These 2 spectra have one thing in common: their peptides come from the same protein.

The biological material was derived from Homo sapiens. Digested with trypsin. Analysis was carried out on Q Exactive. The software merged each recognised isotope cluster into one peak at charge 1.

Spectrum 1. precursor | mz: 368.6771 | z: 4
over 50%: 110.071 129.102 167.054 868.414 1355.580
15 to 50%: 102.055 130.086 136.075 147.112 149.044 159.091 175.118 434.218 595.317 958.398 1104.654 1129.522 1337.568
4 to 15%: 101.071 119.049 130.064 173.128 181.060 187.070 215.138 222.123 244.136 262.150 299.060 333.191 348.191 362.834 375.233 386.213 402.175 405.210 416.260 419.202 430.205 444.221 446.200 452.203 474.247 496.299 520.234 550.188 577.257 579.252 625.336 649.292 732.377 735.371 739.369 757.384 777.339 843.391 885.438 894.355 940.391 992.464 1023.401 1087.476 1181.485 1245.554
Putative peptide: VQDHSKAEDEWK, high
Peak labels:
y(1): 147.112
y(2): 333.191
y(4): 577.257
y(6): 777.339
y(8): 992.464
y(9): 1129.522
y(1)-H2O: 129.102
y(1)-NH3: 130.086
y(3)-H2O: 444.221
y(11)-NH3: 1355.580
Imm-Q: 101.071
Imm-E: 102.055
Imm-H: 110.071
Imm-W: 159.091

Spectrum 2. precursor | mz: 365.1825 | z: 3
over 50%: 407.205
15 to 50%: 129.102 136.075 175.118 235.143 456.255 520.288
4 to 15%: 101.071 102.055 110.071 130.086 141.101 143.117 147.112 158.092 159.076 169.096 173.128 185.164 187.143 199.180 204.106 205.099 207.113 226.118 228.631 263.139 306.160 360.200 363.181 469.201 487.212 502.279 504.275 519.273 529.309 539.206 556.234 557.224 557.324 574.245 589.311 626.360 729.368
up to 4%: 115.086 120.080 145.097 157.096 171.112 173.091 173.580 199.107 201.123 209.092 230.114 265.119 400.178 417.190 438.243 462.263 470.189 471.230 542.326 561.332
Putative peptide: DKNESLTMR, high
Peak labels:
y(1): 175.118
y(2): 306.160
y(3): 407.205
y(3) 2+: 204.106
y(4): 520.288
b(4): 487.212
b(5): 574.245
y(1)-NH3: 158.092
y(4)-H2O: 502.279
y(5)-H2O: 589.311
y(7)-NH3 2+: 417.190
b(2)-H2O: 226.118
b(4)-H2O: 469.201
b(4)-NH3: 470.189
b(5)-H2O: 556.234
int SL-CO: 173.128
int SL: 201.123
Imm-E: 102.055

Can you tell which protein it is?
Nuclear mitotic apparatus protein 1 (NUMA1, Q14980).